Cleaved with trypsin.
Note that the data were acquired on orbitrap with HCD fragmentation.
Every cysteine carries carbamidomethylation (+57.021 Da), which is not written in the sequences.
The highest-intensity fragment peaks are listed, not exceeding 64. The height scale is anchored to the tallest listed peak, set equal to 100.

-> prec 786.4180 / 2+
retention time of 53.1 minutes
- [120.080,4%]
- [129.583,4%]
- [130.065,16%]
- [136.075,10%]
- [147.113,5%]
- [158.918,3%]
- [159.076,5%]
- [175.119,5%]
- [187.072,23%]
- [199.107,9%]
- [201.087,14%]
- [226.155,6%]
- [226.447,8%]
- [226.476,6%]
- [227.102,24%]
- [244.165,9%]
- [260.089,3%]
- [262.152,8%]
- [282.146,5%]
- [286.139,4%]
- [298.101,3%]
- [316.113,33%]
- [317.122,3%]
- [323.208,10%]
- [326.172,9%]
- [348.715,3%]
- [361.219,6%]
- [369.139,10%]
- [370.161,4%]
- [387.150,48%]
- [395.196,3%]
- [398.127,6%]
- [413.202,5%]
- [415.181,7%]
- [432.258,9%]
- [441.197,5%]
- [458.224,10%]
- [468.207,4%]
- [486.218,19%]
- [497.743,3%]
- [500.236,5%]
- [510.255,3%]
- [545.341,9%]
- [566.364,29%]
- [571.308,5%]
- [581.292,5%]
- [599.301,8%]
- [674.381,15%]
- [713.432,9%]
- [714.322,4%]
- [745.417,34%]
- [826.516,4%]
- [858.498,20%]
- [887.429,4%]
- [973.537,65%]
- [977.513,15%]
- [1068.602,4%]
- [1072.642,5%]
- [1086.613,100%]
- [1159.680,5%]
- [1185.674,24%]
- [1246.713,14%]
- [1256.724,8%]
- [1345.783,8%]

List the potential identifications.
1. ADEAVIDLAELAVSR - very high

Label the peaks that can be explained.
175.119  y1+
262.152  y2+
361.219  y3+
432.258  y4+
545.341  y5+
674.381  y6+
745.417  y7+
858.498  y8+
973.537  y9+
1086.613  y10+
1185.674  y11+
1256.724  y12+
187.072  b2+
316.113  b3+
387.150  b4+
486.218  b5+
599.301  b6+
714.322  b7+
1068.602  y10-H2O+
298.101  b3-H2O+
369.139  b4-H2O+
468.207  b5-H2O+
581.292  b6-H2O+
159.076  a2+
458.224  a5+
571.308  a6+
201.087  int EA
415.181  int DEAV

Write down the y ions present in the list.
y1, y2, y3, y4, y5, y6, y7, y8, y9, y10, y11 and y12.

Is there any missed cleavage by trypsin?
None.

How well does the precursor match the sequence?
The m/z calculates to 786.4174, so the error is +0.8 ppm.

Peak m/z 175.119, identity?
At m/z 175.119: y1+, corresponding to the last residue (R), charge 1+.